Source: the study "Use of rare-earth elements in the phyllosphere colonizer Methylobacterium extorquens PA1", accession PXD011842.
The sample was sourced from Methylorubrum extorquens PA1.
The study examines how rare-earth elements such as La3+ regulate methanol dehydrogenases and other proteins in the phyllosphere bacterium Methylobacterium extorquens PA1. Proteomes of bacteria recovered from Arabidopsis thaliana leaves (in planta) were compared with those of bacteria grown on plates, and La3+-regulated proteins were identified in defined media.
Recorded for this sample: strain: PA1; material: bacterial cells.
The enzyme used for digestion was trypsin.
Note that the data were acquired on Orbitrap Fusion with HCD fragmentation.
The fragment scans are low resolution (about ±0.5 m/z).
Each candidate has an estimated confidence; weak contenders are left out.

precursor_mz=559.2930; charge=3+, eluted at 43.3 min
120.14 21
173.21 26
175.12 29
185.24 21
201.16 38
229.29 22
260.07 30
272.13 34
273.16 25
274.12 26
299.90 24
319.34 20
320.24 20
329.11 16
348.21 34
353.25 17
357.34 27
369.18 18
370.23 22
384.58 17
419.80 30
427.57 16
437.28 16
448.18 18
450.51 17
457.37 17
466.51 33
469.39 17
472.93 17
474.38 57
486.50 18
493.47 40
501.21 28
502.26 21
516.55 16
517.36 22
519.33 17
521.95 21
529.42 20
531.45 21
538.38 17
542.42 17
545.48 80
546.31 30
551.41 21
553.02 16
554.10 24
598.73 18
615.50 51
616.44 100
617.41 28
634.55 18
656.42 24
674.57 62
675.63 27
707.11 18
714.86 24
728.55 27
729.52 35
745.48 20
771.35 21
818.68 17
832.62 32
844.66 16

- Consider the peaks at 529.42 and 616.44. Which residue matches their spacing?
  Gap of 87.02 observed, consistent with residue mass 87.03 for serine (S).

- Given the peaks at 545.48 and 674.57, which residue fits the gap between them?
  The distance between the peaks is 129.09, which fits the residue mass of glutamate (E), 129.04.

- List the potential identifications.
  LRQMSPMSAEATVVR
Confidence in the match: very high, 99%
Alternative assignments: none

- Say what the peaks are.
  175.12 y1, 274.12 y2, 357.34 b6++, 457.37 y4-NH3 or b8-H2O++, 466.51 b8++, 474.38 y4, 521.95 y14+++ or y10-H2O++, 529.42 b4, 545.48 y5, 546.31 y5 iso1, 616.44 b5, 617.41 b5 iso1, 674.57 y6, 675.63 y6 iso1, 745.48 y7, 832.62 y8, 844.66 b7